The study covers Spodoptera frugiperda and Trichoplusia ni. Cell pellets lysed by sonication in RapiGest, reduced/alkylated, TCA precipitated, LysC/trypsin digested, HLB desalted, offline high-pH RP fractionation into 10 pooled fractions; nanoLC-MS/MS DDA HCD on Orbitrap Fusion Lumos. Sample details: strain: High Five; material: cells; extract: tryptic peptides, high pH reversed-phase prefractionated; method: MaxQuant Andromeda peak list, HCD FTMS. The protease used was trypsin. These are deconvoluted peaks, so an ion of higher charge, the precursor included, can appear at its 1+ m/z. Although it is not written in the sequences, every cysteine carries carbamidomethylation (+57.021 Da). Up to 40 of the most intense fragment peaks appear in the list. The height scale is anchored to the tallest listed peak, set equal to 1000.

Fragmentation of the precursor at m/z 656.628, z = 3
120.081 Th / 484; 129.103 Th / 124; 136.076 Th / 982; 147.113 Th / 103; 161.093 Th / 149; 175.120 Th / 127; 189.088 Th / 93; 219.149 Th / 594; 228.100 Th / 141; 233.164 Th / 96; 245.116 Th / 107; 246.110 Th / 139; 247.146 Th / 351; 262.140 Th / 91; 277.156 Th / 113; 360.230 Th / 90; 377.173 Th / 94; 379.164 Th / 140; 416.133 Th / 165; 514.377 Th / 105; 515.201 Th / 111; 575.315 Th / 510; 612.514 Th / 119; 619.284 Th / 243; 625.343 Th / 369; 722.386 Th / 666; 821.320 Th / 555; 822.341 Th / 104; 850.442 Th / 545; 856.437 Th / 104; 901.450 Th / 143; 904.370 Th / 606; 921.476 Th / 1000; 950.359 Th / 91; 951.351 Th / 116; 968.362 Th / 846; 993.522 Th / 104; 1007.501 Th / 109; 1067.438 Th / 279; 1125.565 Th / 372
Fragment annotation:
m/z 147.11: y1
m/z 262.14: y2
m/z 377.17: y3
m/z 189.09: y3^2+
m/z 821.32: y7
m/z 968.36: y8
m/z 1067.44: y9
m/z 247.15: b2
m/z 360.23: b3
m/z 901.45: b7
m/z 129.10: y1-H2O
m/z 245.12: y2-NH3
m/z 904.37: y8-CH4SO
m/z 950.36: y8-H2O
m/z 951.35: y8-NH3
m/z 219.15: a2
m/z 277.16: int LY
m/z 379.16: int YTN
m/z 120.08: immonium F
m/z 136.08: immonium Y
Potential peptides:
1. VFLYTNYVM(ox)SDNQDDK | 99%
Share of listed intensity explained: 53%
Bond coverage: 8 of 15
Observed mass: 1966.862 Da